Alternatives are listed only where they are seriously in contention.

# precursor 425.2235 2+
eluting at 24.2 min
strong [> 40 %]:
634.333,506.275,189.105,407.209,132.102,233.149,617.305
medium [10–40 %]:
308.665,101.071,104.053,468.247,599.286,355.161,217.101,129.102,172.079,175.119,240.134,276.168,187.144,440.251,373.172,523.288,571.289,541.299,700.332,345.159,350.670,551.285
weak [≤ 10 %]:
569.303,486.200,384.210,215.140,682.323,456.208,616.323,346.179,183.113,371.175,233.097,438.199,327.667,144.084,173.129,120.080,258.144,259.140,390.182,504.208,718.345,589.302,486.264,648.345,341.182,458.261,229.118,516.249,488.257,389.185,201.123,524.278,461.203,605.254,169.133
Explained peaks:
  104.05 immonium M
  132.10 y1
  215.14 y2-H2O
  233.15 y2
  240.13 b2-H2O
  258.14 b2
  346.18 y3-H2O
  350.67 b6-H2O²⁺
  355.16 b3-H2O
  373.17 b3
  461.20 int(DIMT)
  468.25 b4-H2O
  488.26 int(KDIM)
  599.29 b5-H2O
  700.33 b6-H2O
  718.35 b6
Interpretation: EKDIMTI (confidence 0.99)
PTMs: none; Molecular formula: C36H64N8O13S; Calculated mass: 848.4314 Da; Mass error: +1.3 ppm; Bond coverage: 4 of 6; From protein: Ribosome-recycling factor (frr, B2UKL9); Residues: 182-188; Observed mass: 848.432 Da; Order not shown by the fragments: E1-K2, I4-M5

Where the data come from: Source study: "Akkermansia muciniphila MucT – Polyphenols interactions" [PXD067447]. Derived from Akkermansia muciniphila ATCC BAA-835. Conditions of this sample: strain: MucT (ATCC BAA-835); material: cells; medium: basal medium; treatment: vehicle control; time: 21 h. The proteins were cleaved with trypsin. Spectra were acquired by HCD fragmentation; the instrument was Orbitrap Exploris 480.